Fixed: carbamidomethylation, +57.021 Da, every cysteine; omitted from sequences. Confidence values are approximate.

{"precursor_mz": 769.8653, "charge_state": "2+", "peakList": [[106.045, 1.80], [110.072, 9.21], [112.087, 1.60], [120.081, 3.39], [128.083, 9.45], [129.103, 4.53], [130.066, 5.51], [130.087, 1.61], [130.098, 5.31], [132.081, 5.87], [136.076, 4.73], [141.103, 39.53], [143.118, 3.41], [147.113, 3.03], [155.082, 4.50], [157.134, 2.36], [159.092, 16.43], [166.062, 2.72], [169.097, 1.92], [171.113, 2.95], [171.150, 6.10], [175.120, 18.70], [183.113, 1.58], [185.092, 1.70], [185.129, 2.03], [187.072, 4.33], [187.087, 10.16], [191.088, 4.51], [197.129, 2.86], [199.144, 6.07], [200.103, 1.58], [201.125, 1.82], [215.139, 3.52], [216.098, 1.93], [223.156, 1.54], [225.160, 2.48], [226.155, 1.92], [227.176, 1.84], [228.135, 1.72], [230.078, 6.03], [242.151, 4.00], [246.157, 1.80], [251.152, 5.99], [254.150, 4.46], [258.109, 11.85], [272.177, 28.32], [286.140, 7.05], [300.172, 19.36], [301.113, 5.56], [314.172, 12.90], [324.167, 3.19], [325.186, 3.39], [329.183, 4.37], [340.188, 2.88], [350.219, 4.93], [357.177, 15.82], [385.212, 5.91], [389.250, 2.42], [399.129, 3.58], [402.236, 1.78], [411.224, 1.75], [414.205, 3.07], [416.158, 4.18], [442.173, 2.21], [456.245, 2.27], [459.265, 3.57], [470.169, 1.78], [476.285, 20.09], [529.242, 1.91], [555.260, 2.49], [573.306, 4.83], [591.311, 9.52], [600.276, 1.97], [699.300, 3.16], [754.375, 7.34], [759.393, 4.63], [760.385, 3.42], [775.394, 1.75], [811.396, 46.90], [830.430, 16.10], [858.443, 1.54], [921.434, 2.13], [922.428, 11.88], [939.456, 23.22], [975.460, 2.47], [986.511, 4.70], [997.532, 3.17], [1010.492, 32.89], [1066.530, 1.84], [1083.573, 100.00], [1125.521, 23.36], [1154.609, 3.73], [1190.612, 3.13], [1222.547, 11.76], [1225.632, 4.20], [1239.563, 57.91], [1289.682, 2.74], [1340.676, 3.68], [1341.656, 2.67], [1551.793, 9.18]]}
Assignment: LWNDAQGYDSTLR [0.99]
Modifications: none | Formula: C67H99N19O23 | Precursor mass error: -0.0 ppm | Share of listed intensity explained: 46% | Cleavages seen: 10 of 12 | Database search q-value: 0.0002 | Protein match: Oxidoreductase (SRIMR7_06820, A0ABY3YW23) | Observed mass: 1537.716 Da
Marked peaks:
* 112.09 = imm R-NH3
* 136.08 = imm Y
* 159.09 = imm W
* 175.12 = y1
* 187.07 = int(DA)
* 197.13 = int(TL-H2O)
* 200.10 = int(AQ)
* 215.14 = int(TL)
* 230.08 = int(ND)
* 272.18 = a2
* 300.17 = b2
* 301.11 = int(NDA)
* 389.25 = y3
* 416.16 = int(WND)
* 476.29 = y4
* 529.24 = b4
* 573.31 = y5-H2O
* 591.31 = y5
* 600.28 = b5
* 754.38 = y6
* 811.40 = y7
* 922.43 = y8-NH3
* 939.46 = y8
* 1010.49 = y9
* 1125.52 = y10
* 1222.55 = y11-NH3
* 1239.56 = y11

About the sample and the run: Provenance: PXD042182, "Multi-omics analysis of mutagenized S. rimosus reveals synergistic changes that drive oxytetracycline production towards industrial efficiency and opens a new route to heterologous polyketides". The sample originates from Streptomyces rimosus subsp. rimosus. Proteins were digested with trypsin. The measurements were made on Q Exactive HF. Where isotope peaks gave a fragment's charge, it was converted to its singly charged m/z.